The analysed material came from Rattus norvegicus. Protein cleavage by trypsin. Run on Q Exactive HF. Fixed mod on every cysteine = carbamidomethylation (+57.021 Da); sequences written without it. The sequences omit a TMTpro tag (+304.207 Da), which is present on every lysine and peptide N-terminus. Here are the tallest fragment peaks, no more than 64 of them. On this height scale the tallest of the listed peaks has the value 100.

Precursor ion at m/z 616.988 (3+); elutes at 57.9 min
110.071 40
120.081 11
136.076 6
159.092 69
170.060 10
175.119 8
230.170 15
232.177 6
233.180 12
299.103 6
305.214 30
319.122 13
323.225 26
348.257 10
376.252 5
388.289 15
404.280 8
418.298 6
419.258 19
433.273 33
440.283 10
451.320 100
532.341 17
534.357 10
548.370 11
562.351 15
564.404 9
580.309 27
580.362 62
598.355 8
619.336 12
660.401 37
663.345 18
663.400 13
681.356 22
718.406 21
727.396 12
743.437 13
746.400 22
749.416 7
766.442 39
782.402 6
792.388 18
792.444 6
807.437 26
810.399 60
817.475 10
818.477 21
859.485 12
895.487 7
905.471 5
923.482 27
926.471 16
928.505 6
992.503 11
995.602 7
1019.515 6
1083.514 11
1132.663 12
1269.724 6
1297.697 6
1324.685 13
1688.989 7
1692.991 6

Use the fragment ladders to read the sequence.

A neutral mass of 1847.942 Da follows from the precursor at m/z 616.988 with charge 3+.

y series, C-terminal end first, starting from the mass of water plus a proton (19.018):
y1 451.320: +432.302 = K(+304.21)
y2 598.355: +147.035 = M(+15.99)
y3 727.396: +129.041 = E
Subtracting the last y ion from MH+: 1121.55 = residues not identified by this step

b ions in order from the N-terminus, measured from a proton (1.007):
b1 419.258: +418.251 = N with the terminal +304.21
b2 532.341: +113.083 = L/I
b3 660.401: +128.060 = Q
b4 807.437: +147.036 = M(+15.99)

b 807.437 plus y 727.396 differs from the neutral mass plus two protons by 315.12 = a gap, perhaps E + W

What the steps support is NLQM[Oxidation]<315.12>EM[Oxidation]K; they leave the rest open. Mass does not tell L from I, so L stands for either.

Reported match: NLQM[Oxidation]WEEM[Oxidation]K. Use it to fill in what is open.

315.12: WE, 315.122 by calculation
Peptide mass: 1847.941 Da (calculated).

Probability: 0.99
Matched peaks:
W immonium	159.092
tag ion	305.214
b1	419.258
y1	451.320
b2	532.341
y2-CH4SO	534.357
y2	598.355
b3	660.401
y3-CH4SO	663.400
y3	727.396
b4-CH4SO	743.437
y4-CH4SO	792.444
b4	807.437